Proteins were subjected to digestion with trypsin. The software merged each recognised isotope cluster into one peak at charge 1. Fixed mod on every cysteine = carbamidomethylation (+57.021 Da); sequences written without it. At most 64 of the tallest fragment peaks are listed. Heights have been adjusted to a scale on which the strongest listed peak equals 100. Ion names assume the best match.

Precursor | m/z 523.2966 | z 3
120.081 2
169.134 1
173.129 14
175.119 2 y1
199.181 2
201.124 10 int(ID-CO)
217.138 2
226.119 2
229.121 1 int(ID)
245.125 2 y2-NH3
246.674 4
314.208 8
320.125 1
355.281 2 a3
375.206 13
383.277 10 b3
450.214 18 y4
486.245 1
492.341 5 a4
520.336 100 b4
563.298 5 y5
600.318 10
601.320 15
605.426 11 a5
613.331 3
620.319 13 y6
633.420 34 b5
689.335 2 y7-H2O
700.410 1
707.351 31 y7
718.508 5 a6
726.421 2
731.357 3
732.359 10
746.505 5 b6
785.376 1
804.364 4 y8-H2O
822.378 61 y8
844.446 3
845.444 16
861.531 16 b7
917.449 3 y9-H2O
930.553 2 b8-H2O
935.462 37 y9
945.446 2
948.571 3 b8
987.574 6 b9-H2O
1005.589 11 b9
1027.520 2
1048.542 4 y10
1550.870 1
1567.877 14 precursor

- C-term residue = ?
  Arginine, symbol R.

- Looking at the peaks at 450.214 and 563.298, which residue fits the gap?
  A gap of 113.084 fits leucine or isoleucine (L/I), residue mass 113.084.

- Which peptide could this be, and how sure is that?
  RLLHIIDSGIGMSR
Assignment confidence: 0.99

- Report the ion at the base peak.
  m/z 520.336, ion b4, the first 4 residues (RLLH), charge 1+.

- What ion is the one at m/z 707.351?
  m/z 707.351 is y7: the last 7 residues (SGIGMSR), charge 1+.